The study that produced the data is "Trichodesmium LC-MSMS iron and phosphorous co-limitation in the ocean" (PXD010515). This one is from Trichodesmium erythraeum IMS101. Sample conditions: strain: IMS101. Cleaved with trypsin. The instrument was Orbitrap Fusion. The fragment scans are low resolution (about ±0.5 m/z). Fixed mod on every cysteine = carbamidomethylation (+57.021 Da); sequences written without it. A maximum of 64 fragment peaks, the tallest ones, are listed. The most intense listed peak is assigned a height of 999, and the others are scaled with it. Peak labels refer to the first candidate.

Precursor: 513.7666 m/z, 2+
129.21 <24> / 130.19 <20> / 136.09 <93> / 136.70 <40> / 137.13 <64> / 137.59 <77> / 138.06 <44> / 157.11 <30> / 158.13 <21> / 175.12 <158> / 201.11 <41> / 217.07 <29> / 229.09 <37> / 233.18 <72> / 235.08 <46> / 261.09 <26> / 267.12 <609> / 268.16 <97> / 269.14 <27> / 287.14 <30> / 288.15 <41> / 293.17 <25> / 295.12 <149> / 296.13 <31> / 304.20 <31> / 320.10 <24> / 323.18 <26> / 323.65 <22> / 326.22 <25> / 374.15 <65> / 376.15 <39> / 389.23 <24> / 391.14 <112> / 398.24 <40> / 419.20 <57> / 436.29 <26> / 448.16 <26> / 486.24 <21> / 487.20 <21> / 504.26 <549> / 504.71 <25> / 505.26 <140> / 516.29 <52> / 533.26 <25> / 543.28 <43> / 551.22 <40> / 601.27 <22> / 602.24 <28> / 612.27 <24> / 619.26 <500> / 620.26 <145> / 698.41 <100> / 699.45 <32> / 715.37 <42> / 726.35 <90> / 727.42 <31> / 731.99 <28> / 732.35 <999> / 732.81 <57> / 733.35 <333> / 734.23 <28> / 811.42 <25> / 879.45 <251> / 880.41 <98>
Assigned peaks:
| m/z | ion |
|---|---|
| 175.12 | y1 +R |
| 304.20 | y2 +E |
| 391.14 | y3 +S |
| 504.26 | y4 +I |
| 619.26 | y5 +D |
| 732.35 | y6 +L |
| 879.45 | y7 +F |
| 295.12 | b2 +FF |
| 157.11 | y1-H2O |
| 287.14 | y2-NH3 |
| 374.15 | y3-NH3 |
| 486.24 | y4-H2O |
| 601.27 | y5-H2O |
| 602.24 | y5-NH3 |
| 715.37 | y6-NH3 |
| 267.12 | a2 |
| 620.26 | y5 M+1 |
| 880.41 | y7 M+1 |
Possible identities:
#1 FFLDISER (prob. 99%)
Mods: none
Monoisotopic mass: 1025.5182 Da
Precursor error: +0.4 ppm
Share of listed intensity explained: 63%
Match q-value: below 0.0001
From protein: AMP-dependent synthetase and ligase (Tery_1829, Q114I9)
Residues: 328-335